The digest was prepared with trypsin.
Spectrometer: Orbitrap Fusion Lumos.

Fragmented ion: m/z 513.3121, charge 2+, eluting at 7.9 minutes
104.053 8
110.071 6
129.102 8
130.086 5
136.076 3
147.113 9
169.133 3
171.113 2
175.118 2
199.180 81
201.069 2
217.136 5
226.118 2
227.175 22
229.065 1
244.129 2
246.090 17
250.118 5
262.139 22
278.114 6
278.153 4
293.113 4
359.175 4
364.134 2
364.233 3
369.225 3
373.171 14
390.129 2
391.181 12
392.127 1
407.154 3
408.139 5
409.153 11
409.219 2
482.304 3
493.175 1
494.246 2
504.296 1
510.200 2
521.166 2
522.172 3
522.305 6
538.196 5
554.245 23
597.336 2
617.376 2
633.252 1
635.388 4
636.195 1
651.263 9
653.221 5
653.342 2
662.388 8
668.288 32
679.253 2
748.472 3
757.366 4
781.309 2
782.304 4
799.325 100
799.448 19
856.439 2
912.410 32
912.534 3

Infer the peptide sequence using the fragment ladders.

With m/z 513.3121 and charge 2+, the precursor has a neutral mass of 1024.610 Da.

y ions read from the C-terminal end; the starting point is water plus a proton (19.018):
y1 147.113: +128.095 = K
y2 278.153: +131.040 = M
y? 662.388: +384.235 = a gap (residues unknown)
y? 799.448: +137.060 = H
y? 912.534: +113.086 = L/I
Gap between the last y ion and the whole peptide (MH+): 113.08 = L/I

For the b series, read from the N-terminus and start from a proton (1.007):
b2 227.175: +226.168 = a gap consistent with L/I + L/I
b3 364.233: +137.058 = H
b5 522.305: +158.072 = a gap, perhaps A + S, or G + T
b6 635.388: +113.083 = L/I
b7 748.472: +113.084 = L/I
What remains between the final b ion and the whole peptide (MH+, less water)? 259.13 = a gap, perhaps K + M

So far the sequence reads LLH(158.072 Da)LLMK, with masses in place of the unread parts. Leu and Ile weigh the same, so both are written L.

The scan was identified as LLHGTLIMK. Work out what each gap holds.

GT weighs 158.069, for the gap of 158.072.
Calculated mass 1024.610 Da; observed 1024.610 Da.

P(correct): 99%
Peaks accounted for: 104.053 [imm(M)]; 110.071 [imm(H)]; 129.102 [y1-H2O]; 130.086 [y1-NH3]; 147.113 [y1]; 199.180 [a2]; 227.175 [b2]; 278.153 [y2]; 364.233 [b3]; 409.219 [internal LHGT]; 504.296 [b5-H2O]; 522.305 [b5]; 617.376 [b6-H2O]; 635.388 [b6]; 662.388 [y6]; 748.472 [b7]; 799.448 [y7]; 912.534 [y8]